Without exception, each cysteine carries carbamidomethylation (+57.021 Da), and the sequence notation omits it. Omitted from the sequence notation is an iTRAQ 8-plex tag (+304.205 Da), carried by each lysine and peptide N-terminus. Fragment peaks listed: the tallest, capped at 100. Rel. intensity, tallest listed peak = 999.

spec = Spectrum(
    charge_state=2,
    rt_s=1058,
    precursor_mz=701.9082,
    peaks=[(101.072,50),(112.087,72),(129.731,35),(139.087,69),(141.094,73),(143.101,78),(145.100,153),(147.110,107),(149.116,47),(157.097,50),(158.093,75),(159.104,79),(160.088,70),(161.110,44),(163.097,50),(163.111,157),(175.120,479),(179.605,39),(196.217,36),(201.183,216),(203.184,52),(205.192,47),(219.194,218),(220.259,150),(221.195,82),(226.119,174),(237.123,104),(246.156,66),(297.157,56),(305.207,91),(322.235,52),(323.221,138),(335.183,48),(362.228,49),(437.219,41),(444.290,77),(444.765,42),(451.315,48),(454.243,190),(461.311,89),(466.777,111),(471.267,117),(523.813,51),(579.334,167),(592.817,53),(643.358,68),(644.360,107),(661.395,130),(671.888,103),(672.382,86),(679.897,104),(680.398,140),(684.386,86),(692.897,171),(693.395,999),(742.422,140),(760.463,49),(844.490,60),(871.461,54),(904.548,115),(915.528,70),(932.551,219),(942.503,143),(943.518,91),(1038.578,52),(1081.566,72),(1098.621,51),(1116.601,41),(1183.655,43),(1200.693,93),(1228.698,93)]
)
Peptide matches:
* RAEVTAPQAR 99%
Modified residues: only the fixed ones
Chemical formula: C52[13C]7H103N20[15N]O18
Share of listed intensity explained: 53%
Backbone bonds with an ion: 7 of 9
Protein's organism: Penaeus vannamei
Stretches of unproven order: T5-A6, P7-Q8
Ions assigned:
| m/z | ion |
|---|---|
| 101.072 | imm. Q |
| 112.087 | imm. R-NH3 |
| 158.093 | y1-NH3 |
| 175.120 | y1 |
| 226.119 | int PQ |
| 246.156 | y2 |
| 297.157 | int APQ |
| 454.243 | y4-NH3 |
| 461.311 | b1 |
| 466.777 | b6^2 |
| 471.267 | y4 |
| 579.334 | b8^2 |
| 643.358 | y6 |
| 644.360 | b3-NH3 |
| 661.395 | b3 |
| 692.897 | precursor-H2O^2 |
| 693.395 | precursor-NH3^2 |
| 742.422 | y7 |
| 760.463 | b4 |
| 844.490 | b5-NH3 |
| 871.461 | y8 |
| 904.548 | a6 |
| 915.528 | b6-NH3 |
| 932.551 | b6 |
| 942.503 | y9 |
| 1228.698 | b9 |

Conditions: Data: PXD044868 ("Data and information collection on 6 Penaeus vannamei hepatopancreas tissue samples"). Sample: Penaeus vannamei. Recorded for this sample: material: hepatopancreas; treatment: white spot syndrome virus infection; time: 12 h post infection. The peptides come from proteins digested with trypsin. Analysis was carried out on Q Exactive HF.